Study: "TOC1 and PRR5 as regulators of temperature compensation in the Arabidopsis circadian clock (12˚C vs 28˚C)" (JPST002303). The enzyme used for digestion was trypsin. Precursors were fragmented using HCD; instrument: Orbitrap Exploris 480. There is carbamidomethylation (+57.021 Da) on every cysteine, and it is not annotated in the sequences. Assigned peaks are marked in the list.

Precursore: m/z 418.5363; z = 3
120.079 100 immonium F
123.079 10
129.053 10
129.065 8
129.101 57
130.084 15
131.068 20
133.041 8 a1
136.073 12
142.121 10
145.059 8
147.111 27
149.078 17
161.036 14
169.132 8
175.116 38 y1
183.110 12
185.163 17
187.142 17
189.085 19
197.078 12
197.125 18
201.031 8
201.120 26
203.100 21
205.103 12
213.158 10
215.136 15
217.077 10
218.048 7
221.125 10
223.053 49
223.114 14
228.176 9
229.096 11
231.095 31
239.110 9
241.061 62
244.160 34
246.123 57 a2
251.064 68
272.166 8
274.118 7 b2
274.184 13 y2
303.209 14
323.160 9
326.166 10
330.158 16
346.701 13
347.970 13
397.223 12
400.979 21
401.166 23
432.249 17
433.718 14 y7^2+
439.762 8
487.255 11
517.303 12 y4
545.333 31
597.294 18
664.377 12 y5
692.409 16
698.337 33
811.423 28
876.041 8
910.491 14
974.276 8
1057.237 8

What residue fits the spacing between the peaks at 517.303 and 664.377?
The spacing of 147.074 matches phenylalanine (F), whose residue mass is 147.068.

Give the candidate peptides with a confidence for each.
CINSDFDKVR, probability 0.99
Probably mixed in: LTEVLTDTHPK, 3+, precursor 418.56. Ions: 147.111 is y1 | 215.136 is b2 | 244.160 is y2 | 597.294 is y5 | 698.337 is y6 | 811.423 is y7 | 910.491 is y8